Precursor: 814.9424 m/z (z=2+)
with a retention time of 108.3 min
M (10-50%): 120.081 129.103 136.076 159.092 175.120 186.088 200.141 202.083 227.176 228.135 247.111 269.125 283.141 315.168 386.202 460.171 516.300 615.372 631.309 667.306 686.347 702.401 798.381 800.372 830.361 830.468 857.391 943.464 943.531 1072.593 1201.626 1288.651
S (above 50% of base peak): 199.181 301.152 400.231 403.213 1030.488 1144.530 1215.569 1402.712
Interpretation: LINSEEIQSVIRPM, 99%
Modifications: none
Theoretical neutral mass: 1627.8603 Da
Mass error: +6.1 ppm
Share of listed intensity explained: 39%
Bond coverage: 11 of 13
Organism: Nematostella vectensis
Precursor neutral mass: 1627.870 Da
Termini: one end was not made by the enzyme
Residues the ladder does not order: P13-M14
Fragment annotation: [(199.181, "a2"), (227.176, "b2"), (247.111, "y2"), (315.168, "INS internal"), (403.213, "y3"), (460.171, "NSEE internal"), (516.300, "y4"), (615.372, "y5"), (686.347, "b6"), (702.401, "y6"), (830.468, "y7"), (943.531, "y8"), (1072.593, "y9"), (1201.626, "y10"), (1288.651, "y11"), (1402.712, "y12")]

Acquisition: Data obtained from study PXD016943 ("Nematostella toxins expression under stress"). The sample is from Nematostella vectensis. Three female polyps per tube frozen in liquid nitrogen, lysed in 8 M urea/400 mM ammonium bicarbonate, centrifuged, BCA assay; 10 µg protein analysed by LC-MS/MS on Q Exactive Plus, label-free quantification, technical triplicates. Sample details: material: whole polyps (3 females pooled); strain: North Carolina population; treatment: control (20 °C, normal conditions). Proteolysis: trypsin. The experiment used HCD for fragmentation.